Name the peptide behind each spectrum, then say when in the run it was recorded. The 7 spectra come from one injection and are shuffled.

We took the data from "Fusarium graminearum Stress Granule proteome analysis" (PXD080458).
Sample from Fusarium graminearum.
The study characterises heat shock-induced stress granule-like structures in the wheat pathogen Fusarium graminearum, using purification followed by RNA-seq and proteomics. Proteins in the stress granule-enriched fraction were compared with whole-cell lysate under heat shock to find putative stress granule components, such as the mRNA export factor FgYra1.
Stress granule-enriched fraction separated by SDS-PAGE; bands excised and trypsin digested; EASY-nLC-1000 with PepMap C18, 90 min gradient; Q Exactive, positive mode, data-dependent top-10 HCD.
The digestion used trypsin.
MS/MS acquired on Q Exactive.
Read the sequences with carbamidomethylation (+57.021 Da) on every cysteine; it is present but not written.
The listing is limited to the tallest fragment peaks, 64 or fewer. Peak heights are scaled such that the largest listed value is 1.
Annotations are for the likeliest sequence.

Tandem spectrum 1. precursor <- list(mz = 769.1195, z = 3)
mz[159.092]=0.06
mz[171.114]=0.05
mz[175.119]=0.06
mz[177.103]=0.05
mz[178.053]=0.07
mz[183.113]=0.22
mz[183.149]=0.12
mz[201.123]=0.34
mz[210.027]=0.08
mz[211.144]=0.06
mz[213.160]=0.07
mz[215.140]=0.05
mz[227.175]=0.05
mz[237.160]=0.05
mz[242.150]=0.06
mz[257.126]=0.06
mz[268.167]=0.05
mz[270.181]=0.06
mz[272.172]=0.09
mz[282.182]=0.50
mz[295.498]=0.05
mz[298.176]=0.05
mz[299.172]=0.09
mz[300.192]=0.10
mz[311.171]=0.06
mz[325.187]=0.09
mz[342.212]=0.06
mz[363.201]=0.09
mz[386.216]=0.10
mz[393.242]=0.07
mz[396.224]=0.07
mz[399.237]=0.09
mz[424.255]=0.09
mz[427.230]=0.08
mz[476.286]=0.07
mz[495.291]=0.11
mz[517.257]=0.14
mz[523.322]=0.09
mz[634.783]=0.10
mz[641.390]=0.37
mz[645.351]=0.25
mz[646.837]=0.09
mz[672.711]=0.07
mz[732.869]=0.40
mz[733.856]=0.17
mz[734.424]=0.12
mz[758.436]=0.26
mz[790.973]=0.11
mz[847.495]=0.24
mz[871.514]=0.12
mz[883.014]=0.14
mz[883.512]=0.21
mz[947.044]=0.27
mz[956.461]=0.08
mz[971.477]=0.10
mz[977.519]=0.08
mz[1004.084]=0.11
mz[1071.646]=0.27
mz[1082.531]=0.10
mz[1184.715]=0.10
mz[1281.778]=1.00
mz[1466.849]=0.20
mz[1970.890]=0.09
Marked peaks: [(175.12, "y1 +R"), (272.17, "y2 +P"), (386.22, "y3 +N"), (517.26, "y4 +M"), (645.35, "y5 +K"), (758.44, "y6 +L"), (871.51, "y7 +L"), (1071.65, "y9 +SL"), (1184.72, "y10 +L"), (1281.78, "y11 +P"), (641.39, "y11++"), (1466.85, "y13 +GQ"), (847.50, "y16++ +GGI"), (883.01, "y17++ +A"), (947.04, "y19++ +GA"), (201.12, "b2 +VT"), (300.19, "b3 +V"), (183.11, "b2-H2O"), (282.18, "b3-H2O"), (523.32, "b6-H2O"), (171.11, "LG internal"), (183.15, "PL-CO internal"), (211.14, "PL internal"), (213.16, "VL internal"), (227.18, "LL internal"), (242.15, "LGA internal"), (257.13, "GAAG internal"), (270.18, "VLG internal"), (298.18, "PLS internal"), (299.17, "IGQ internal"), (396.22, "IGQP internal"), (883.51, "y17++ isotope")]
Proposed peptide: VTVLGAAGGIGQPLSLLLKMNPR
Confidence in the match: 99%
tR = 68.5 min

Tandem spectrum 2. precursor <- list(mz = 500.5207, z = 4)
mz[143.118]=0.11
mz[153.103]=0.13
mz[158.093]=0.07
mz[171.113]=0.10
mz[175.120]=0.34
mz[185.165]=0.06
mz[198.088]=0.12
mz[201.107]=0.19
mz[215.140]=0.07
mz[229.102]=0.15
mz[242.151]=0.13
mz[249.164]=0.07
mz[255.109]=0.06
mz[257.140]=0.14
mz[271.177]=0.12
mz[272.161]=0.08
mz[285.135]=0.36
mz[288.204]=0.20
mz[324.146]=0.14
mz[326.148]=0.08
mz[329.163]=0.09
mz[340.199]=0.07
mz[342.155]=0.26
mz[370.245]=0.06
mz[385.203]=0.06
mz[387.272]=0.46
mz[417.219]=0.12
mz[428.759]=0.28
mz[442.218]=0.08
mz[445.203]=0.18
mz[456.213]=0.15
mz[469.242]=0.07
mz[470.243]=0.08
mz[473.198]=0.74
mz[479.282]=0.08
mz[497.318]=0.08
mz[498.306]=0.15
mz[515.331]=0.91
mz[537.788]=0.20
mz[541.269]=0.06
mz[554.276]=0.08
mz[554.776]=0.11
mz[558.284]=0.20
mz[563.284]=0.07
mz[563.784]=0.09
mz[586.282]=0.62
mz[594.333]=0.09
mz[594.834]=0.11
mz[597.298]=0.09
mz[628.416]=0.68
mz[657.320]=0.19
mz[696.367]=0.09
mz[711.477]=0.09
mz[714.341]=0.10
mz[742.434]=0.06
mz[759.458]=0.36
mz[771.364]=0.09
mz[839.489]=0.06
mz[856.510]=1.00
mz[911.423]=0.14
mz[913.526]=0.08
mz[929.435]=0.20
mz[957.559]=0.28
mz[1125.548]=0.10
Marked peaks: [(175.12, "y1 +R"), (288.20, "y2 +I"), (387.27, "y3 +V"), (515.33, "y4 +Q"), (628.42, "y5 +L"), (759.46, "y6 +M"), (856.51, "y7 +P"), (428.76, "y7++"), (957.56, "y8 +T"), (479.28, "y8++"), (285.14, "b2 +HF"), (342.16, "b3 +G"), (473.20, "b4 +M"), (586.28, "b5 +I"), (657.32, "b6 +A"), (329.16, "b6++"), (714.34, "b7 +G"), (771.36, "b8 +G"), (929.44, "b10 +TG"), (158.09, "y1-NH3"), (271.18, "y2-NH3"), (370.25, "y3-NH3"), (497.32, "y4-H2O"), (498.31, "y4-NH3"), (742.43, "y6-NH3"), (839.49, "y7-NH3"), (324.15, "b3-H2O"), (911.42, "b10-H2O"), (456.21, "b10-H2O++"), (1125.55, "b12-H2O"), (563.28, "b12-H2O++"), (257.14, "a2"), (445.20, "a4"), (558.28, "a5"), (143.12, "GI-CO internal"), (171.11, "GI internal"), (201.11, "PM-CO internal"), (215.14, "IT internal"), (229.10, "PM internal"), (242.15, "LQ internal"), (272.16, "TGI internal"), (470.24, "PMLQ internal"), (563.78, "b12-H2O++ isotope")]
Proposed peptide: HFGMIAGGTGITPMLQVIR
Confidence in the match: 99%
tR = 58.0 min

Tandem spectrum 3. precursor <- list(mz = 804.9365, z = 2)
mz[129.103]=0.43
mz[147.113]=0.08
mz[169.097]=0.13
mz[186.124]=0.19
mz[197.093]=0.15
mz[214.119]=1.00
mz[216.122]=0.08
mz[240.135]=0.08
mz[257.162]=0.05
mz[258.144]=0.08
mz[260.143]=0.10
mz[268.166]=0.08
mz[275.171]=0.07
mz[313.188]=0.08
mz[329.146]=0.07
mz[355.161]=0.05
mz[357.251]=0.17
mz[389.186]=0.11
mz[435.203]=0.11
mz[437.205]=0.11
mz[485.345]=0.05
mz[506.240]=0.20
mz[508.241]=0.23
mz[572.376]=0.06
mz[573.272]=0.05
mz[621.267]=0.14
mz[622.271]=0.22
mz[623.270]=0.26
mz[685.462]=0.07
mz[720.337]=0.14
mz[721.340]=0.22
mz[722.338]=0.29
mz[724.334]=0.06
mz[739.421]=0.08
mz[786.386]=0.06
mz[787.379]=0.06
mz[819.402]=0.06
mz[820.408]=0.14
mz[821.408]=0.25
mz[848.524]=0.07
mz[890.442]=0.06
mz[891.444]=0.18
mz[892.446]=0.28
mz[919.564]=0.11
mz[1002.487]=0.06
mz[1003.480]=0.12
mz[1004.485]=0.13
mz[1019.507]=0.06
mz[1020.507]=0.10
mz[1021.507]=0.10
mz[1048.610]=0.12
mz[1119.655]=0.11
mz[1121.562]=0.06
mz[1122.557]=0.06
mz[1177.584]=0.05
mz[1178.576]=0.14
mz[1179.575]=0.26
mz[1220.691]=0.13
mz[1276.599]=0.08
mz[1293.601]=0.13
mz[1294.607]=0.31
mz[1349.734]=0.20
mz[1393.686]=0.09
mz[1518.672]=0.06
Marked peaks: [(147.11, "y1 +K"), (357.25, "y3 +PI"), (485.35, "y4 +K"), (572.38, "y5 +S"), (685.46, "y6 +L"), (848.52, "y7 +Y"), (919.56, "y8 +A"), (1048.61, "y9 +E"), (1220.69, "y11 +TA"), (1349.73, "y12 +E"), (739.42, "y13++ +K"), (260.14, "b2 +MK"), (389.19, "b3 +E"), (129.10, "y1-H2O")]
Proposed peptide: MKETAEAYLSKPIK
Confidence in the match: 99%
tR = 28.6 min

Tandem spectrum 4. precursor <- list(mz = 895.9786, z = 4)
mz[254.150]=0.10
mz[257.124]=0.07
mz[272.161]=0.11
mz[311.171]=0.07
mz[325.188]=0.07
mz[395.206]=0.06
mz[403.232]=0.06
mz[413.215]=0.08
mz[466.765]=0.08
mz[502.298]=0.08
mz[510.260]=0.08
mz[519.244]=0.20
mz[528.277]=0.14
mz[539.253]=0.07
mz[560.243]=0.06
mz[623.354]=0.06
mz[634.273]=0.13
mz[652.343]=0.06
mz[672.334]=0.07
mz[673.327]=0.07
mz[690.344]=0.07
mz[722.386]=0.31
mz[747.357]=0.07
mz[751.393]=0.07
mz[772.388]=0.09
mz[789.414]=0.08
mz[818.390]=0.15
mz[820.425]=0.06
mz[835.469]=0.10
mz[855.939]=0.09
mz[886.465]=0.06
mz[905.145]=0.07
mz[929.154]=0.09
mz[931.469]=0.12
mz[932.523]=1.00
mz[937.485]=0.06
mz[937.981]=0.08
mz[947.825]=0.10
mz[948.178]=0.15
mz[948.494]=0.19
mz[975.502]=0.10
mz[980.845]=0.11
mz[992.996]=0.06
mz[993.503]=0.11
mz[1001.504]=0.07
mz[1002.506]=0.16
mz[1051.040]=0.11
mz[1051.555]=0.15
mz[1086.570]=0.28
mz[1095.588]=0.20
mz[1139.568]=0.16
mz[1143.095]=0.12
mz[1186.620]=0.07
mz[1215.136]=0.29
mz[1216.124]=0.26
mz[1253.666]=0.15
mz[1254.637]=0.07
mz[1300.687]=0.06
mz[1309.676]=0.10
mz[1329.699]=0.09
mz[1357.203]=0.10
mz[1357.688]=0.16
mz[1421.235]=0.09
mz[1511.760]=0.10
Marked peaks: [(519.24, "y5"), (634.27, "y6 +D"), (747.36, "y7 +I"), (818.39, "y8 +A"), (931.47, "y9 +I"), (1002.51, "y10 +A"), (1139.57, "y11 +H"), (1309.68, "y13 +GI"), (1511.76, "y15 +AM"), (820.43, "y16++ +K"), (855.94, "y17++ +A"), (937.49, "y18++ +Y"), (1001.50, "y19++ +Q"), (1051.04, "y20++ +V"), (1086.57, "y21++ +A"), (1143.10, "y22++ +I"), (1186.62, "y23++ +S"), (1215.14, "y24++ +G"), (1357.20, "y28++"), (905.15, "y28+++"), (1421.24, "y30++ +GA"), (947.83, "y30+++"), (980.85, "y31+++ +V"), (257.12, "b3 +AGQ"), (528.28, "b6 +SLA"), (993.00, "y19-NH3++"), (510.26, "b6-H2O"), (623.35, "b7-H2O"), (254.15, "SLA-H2O internal"), (272.16, "SLA internal"), (937.98, "y18++ isotope"), (993.50, "y19-NH3++ isotope")]
Proposed peptide: AGQSLAIVGAGGGLGSIAVQYAKAMGIHAIAIDGGEEK
Confidence in the match: 99%
Likely also present: EGLYNLVWEDSQGTYPIGYVLDR (3+, m/z 896.44): y3 403.23, y4 502.30, b6 690.34, y6 722.39, b7 789.41, y7 835.47, y8 932.52, y9 1095.59
tR = 68.6 min

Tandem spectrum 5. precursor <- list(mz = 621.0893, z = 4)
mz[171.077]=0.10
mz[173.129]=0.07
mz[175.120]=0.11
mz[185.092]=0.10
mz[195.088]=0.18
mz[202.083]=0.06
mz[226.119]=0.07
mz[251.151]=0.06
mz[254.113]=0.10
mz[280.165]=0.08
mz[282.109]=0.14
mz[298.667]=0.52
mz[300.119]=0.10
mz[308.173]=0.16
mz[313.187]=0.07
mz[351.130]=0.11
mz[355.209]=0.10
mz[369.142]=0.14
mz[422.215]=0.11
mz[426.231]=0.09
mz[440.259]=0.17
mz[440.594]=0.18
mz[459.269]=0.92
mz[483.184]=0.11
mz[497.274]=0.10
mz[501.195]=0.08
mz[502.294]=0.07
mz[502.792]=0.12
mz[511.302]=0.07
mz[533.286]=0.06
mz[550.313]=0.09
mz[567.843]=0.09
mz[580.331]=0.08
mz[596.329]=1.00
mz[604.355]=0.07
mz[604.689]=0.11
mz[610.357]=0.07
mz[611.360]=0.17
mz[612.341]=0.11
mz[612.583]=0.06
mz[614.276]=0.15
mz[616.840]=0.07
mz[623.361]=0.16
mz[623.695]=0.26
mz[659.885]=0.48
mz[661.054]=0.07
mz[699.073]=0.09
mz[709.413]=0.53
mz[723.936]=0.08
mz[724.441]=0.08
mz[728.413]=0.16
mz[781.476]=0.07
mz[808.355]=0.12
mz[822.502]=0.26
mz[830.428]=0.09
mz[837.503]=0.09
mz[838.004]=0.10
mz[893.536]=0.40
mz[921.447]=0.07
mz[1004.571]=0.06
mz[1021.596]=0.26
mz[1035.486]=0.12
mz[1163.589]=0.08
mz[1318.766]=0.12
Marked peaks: [(175.12, "y1 +R"), (459.27, "y4 +GLN"), (596.33, "y5 +H"), (298.67, "y5++"), (709.41, "y6 +I"), (355.21, "y6++"), (822.50, "y7 +L"), (893.54, "y8 +A"), (1021.60, "y9 +Q"), (511.30, "y9++"), (567.84, "y10++ +I"), (611.36, "y11++ +S"), (1318.77, "y12 +P"), (659.89, "y12++"), (440.26, "y12+++"), (723.94, "y13++ +K"), (837.50, "y15++ +LN"), (604.36, "y16+++ +H"), (623.36, "y17+++ +G"), (661.05, "y18+++ +L"), (699.07, "y19+++ +N"), (300.12, "b3 +(-17.03)-QST"), (501.20, "b5 +SN"), (614.28, "b6 +L"), (808.36, "b8 +GH"), (921.45, "b9 +L"), (1035.49, "b10 +N"), (1163.59, "b11 +K"), (830.43, "b16++"), (1004.57, "y9-NH3"), (502.79, "y9-NH3++"), (282.11, "b3-H2O"), (369.14, "b4-H2O"), (483.18, "b5-H2O"), (171.08, "a2"), (616.84, "parent-NH3++++"), (185.09, "PS internal"), (195.09, "GH internal"), (202.08, "SN internal"), (251.15, "HL internal"), (308.17, "LGH internal"), (313.19, "KPS internal"), (422.22, "NLGH internal"), (497.27, "PSIQA internal"), (610.36, "PSIQAL internal"), (440.59, "y12+++ isotope"), (604.69, "y16+++ isotope"), (623.70, "y17+++ isotope"), (724.44, "y13++ isotope"), (838.00, "y15++ isotope")]
Proposed peptide: (-17.03)-QSTSNLGHLNKPSIQALIHGLNR
Confidence in the match: 99%
tR = 49.1 min

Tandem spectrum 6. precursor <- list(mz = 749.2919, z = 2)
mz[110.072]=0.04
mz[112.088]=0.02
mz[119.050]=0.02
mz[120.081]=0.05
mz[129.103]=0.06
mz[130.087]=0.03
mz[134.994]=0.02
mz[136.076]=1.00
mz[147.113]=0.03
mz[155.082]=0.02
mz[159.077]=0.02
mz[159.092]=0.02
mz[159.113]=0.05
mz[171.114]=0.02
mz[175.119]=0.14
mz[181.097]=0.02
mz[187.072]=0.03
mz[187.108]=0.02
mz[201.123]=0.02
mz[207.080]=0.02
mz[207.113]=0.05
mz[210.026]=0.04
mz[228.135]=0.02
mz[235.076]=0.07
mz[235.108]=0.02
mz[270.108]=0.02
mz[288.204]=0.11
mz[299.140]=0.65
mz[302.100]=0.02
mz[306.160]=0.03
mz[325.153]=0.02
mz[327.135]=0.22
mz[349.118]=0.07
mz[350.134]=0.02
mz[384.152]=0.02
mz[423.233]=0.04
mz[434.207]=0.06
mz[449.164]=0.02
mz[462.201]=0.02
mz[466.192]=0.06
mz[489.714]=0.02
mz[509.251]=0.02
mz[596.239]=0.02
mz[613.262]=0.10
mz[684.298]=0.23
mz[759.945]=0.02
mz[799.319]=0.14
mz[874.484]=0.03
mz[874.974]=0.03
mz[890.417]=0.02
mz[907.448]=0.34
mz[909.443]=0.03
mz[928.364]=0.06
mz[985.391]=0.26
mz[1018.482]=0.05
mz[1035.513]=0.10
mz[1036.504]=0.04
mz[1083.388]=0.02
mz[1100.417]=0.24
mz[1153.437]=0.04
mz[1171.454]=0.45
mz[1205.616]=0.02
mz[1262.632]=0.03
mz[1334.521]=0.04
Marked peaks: [(175.12, "y1 +R"), (306.16, "y2 +M"), (466.19, "y3 +C"), (613.26, "y4 +F"), (684.30, "y5 +A"), (799.32, "y6 +D"), (928.36, "y7 +E"), (985.39, "y8 +G"), (1100.42, "y9 +D"), (1171.45, "y10 +A"), (1334.52, "y11 +Y"), (327.14, "b2 +YY"), (449.16, "y3-NH3"), (596.24, "y4-NH3"), (1083.39, "y9-NH3"), (1153.44, "y10-H2O"), (299.14, "a2"), (159.08, "AD-CO internal"), (187.07, "AD internal"), (207.11, "YA-CO internal"), (235.11, "YA internal"), (302.10, "DGE internal"), (350.13, "YAD internal"), (112.09, "imm. R-NH3"), (120.08, "imm. F"), (136.08, "imm. Y")]
Proposed peptide: YYADGEDAFCMR
Confidence in the match: 99%
tR = 38.2 min

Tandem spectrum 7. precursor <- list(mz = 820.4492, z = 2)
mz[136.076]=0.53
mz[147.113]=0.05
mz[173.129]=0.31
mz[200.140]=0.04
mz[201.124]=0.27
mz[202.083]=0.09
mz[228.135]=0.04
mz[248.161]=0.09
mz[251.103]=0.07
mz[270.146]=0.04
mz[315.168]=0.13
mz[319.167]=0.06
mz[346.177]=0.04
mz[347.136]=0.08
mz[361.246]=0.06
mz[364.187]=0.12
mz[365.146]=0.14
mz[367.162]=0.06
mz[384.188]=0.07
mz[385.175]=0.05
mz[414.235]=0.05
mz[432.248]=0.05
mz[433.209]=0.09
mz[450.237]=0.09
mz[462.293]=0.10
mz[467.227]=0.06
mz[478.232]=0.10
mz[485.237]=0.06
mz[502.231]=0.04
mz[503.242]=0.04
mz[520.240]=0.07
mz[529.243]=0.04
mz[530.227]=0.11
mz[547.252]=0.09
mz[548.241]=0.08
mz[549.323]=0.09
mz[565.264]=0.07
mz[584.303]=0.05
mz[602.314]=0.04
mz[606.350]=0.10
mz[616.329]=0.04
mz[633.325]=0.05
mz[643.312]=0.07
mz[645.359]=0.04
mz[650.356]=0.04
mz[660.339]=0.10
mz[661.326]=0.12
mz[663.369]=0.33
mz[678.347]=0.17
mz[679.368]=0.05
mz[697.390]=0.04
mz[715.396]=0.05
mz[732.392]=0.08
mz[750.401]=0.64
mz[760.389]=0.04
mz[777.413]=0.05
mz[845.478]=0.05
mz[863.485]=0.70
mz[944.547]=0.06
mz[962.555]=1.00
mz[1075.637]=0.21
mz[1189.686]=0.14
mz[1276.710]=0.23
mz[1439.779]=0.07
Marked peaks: [(147.11, "y1 +K"), (248.16, "y2 +T"), (361.25, "y3 +L"), (462.29, "y4 +T"), (549.32, "y5 +S"), (606.35, "y6 +G"), (663.37, "y7 +G"), (750.40, "y8 +S"), (863.49, "y9 +L"), (432.25, "y9++"), (962.56, "y10 +V"), (1075.64, "y11 +I"), (1189.69, "y12 +N"), (1276.71, "y13 +S"), (1439.78, "y14 +Y"), (201.12, "b2 +SL"), (364.19, "b3 +Y"), (565.26, "b5 +SN"), (678.35, "b6 +I"), (777.41, "b7 +V"), (645.36, "y7-H2O"), (732.39, "y8-H2O"), (845.48, "y9-H2O"), (944.55, "y10-H2O"), (346.18, "b3-H2O"), (433.21, "b4-H2O"), (547.25, "b5-H2O"), (548.24, "b5-NH3"), (660.34, "b6-H2O"), (661.33, "b6-NH3"), (760.39, "b7-NH3"), (173.13, "a2"), (650.36, "a6"), (200.14, "NI-CO internal"), (202.08, "SN internal"), (228.14, "NI internal"), (251.10, "YS internal"), (315.17, "SNI internal"), (347.14, "YSN-H2O internal"), (365.15, "YSN internal"), (414.24, "SNIV internal"), (478.23, "LYSN internal"), (136.08, "imm. Y")]
Proposed peptide: SLYSNIVLSGGSTLTK
Confidence in the match: 99%
tR = 48.9 min